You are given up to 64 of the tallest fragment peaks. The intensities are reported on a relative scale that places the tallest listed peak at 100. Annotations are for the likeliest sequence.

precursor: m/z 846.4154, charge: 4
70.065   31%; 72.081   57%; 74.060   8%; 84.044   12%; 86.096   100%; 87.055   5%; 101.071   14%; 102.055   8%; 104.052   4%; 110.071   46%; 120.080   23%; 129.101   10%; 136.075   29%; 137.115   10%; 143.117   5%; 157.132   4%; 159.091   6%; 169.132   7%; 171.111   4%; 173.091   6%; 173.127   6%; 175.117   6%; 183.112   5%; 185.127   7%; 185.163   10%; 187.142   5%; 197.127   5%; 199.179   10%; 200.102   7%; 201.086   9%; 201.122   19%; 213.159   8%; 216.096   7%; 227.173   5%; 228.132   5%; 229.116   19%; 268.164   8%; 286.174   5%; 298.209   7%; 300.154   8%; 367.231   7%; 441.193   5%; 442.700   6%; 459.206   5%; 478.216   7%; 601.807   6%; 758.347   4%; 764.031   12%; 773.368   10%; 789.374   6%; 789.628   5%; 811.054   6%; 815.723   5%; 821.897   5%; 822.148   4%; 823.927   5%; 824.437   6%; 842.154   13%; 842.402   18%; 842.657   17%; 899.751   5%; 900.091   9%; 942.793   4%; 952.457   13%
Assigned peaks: 175.117 -> y1, 952.457 -> y8, 601.807 -> y10^2, 815.723 -> y20^3, 899.751 -> y22^3, 229.116 -> b2, 459.206 -> b4, 773.368 -> b19^3, 811.054 -> b20^3, 441.193 -> b4-H2O, 201.122 -> a2, 842.154 -> parent-NH3^4, 143.117 -> AV-CO internal, 171.111 -> AV internal, 173.091 -> EA-CO internal, 201.086 -> EA internal, 228.132 -> VQ internal, 300.154 -> EAV internal, 72.081 -> immonium V, 74.060 -> immonium T, 84.044 -> immonium E-H2O, 86.096 -> immonium L/I, 87.055 -> immonium N, 101.071 -> immonium Q, 102.055 -> immonium E, 104.052 -> immonium M, 110.071 -> immonium H, 136.075 -> immonium Y, 159.091 -> immonium W, 842.402 -> parent-NH3^4 isotope, 842.657 -> parent-NH3^4 2nd isotope, 900.091 -> y22^3 isotope
Match: VEETVKHDWDRMIEAVQNHIGSLNWGYR
Chance of being right: 90%
Mods: none; Theoretical neutral mass: 3381.6313 Da; Precursor mass error: +0.4 ppm; Matched intensity: 66%; Protein match: Thioredoxin reductase 1, cytoplasmic (TXNRD1, Q16881); Organism: Homo sapiens; Observed mass: 3381.632 Da

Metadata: Taxon: Homo sapiens. Experimental condition: strain: U2OS; material: cells; method: SILAC labelling, Q Exactive. Protein digestion was performed with trypsin. For these spectra the fragmentation method was HCD.